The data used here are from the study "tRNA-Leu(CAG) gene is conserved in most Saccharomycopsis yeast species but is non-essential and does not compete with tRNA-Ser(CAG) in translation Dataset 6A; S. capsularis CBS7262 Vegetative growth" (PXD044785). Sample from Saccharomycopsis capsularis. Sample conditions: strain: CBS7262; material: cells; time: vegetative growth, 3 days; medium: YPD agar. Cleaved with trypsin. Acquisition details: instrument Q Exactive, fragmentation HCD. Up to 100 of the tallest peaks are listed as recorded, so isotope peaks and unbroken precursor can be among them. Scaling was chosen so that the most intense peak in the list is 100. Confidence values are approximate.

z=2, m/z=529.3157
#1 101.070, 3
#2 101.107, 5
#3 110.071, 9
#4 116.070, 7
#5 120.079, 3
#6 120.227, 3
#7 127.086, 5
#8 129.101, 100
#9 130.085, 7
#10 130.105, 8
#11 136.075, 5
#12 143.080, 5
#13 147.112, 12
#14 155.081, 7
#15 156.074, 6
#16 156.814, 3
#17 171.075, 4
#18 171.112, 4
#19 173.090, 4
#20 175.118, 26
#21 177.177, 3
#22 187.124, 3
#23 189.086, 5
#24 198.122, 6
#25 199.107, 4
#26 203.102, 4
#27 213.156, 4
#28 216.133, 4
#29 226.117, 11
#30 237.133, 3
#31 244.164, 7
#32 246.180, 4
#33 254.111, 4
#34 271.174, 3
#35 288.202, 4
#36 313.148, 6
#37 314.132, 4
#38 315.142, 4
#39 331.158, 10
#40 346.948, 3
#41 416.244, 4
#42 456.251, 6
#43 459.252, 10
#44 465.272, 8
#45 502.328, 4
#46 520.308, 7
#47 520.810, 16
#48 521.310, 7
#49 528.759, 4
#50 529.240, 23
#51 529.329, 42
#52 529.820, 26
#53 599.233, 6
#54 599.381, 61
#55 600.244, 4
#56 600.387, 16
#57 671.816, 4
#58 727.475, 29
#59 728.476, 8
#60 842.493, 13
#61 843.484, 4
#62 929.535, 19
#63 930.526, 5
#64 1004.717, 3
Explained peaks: 175.118 -> y1, 288.202 -> y2, 502.328 -> y4, 599.381 -> y5, 727.475 -> y6, 842.493 -> y7, 929.535 -> y8, 465.272 -> y8^2+, 216.133 -> b2, 331.158 -> b3, 459.252 -> b4, 271.174 -> y2-17, 198.122 -> b2-18, 199.107 -> b2-17, 313.148 -> b3-18, 314.132 -> b3-17, 101.107 -> a1, 520.308 -> prec-18^2+, 520.810 -> prec-17^2+, 521.310 -> prec-17^2+ isotope, 600.387 -> y5 isotope, 728.476 -> y6 isotope
Sequences that fit:
#1 KSDKPTLIR (0.90)
Modifications: none | Molecular formula: C46H84N14O14 | Cleavages seen: 7 of 8 | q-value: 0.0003 | Measured neutral mass: 1056.617 Da